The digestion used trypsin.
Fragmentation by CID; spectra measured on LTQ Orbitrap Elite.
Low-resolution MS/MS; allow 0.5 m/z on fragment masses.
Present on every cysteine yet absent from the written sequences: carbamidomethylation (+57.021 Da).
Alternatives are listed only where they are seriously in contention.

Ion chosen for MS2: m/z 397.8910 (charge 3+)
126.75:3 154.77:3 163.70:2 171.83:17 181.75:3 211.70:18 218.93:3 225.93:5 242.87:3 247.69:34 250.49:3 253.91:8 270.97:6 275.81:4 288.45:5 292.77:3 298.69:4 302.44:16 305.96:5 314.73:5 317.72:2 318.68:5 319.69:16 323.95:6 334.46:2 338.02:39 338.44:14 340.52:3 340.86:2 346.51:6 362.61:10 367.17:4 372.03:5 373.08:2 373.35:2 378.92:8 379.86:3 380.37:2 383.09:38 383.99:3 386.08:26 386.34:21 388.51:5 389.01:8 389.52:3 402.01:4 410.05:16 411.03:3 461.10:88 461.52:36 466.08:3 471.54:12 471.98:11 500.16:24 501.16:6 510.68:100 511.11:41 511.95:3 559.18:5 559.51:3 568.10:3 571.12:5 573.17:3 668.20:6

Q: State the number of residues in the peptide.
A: It contains 11 residues.

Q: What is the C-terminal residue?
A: Lysine, i.e. K.

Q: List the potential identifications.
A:
1. GNVRPPAQQPK (prob. 0.99)

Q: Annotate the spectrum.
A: 171.83 (b(2)); 253.91 (b(5)-18^2+ or b(3)-17); 302.44 (b(6)-18^2+ or y(8)-17^3+); 383.09 (y(7)^2+); 461.10 (y(8)^2+); 500.16 (y(4)); 501.16 (y(4) M+1); 510.68 (y(9)^2+)

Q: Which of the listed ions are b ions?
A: b2.

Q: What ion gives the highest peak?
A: m/z 510.68 is labelled y(9)^2+, which refers to the last 9 residues (VRPPAQQPK), charge 2+.

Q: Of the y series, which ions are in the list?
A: y4, y7, y8 and y9.